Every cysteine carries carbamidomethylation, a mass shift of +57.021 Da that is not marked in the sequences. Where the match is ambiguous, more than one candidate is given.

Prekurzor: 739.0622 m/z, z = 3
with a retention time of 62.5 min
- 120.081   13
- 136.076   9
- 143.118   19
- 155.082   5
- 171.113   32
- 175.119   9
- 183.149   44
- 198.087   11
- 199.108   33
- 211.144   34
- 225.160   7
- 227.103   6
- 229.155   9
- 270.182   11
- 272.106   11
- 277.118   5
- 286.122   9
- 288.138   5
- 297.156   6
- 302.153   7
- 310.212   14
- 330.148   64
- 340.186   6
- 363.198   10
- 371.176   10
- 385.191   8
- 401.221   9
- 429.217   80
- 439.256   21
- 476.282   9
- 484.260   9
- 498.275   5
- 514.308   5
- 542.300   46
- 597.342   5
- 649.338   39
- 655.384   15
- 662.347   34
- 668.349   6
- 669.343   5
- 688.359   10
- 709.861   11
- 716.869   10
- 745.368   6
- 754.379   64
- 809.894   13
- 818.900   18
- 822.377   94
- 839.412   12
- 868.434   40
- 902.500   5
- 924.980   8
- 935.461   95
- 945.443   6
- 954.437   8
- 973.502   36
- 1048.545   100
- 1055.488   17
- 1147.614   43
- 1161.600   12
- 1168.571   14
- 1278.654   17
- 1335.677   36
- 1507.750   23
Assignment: GLVPIVEPEILTDGNHDLQR
How sure: very high, 99%
Formula: C97H159N27O32
Precursor mass error: +0.1 ppm
Cleavages seen: 12 of 19
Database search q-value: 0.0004
Measured neutral mass: 2214.165 Da
Termini: one end was not made by the enzyme
Order not shown by the fragments: G1-L2, P8-I10, G14-N15, H16-Q19
Annotated peaks: 143.118 a2, 171.113 b2, 175.119 y1, 270.182 b3, 310.212 internal LVP, 340.186 internal PEI, 439.256 internal PIVE, 649.338 y17^3, 668.349 y5, 669.343 internal PEILTD, 745.368 y13-H2O^2, 754.379 y13^2, 809.894 y14-H2O^2, 818.900 y14^2, 839.412 y7, 868.434 y15^2, 924.980 y16^2, 954.437 y8, 973.502 y17^2, 1055.488 y9, 1168.571 y10, 1507.750 y13

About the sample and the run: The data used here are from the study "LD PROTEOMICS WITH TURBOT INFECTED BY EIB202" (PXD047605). The sample analysed here came from Scophthalmus maximus. Sample conditions: material: liver lipid droplets; time: 48 hours post-injection; treatment: PBS injection (control). For digestion, trypsin was used. Acquisition: HCD on Q Exactive HF.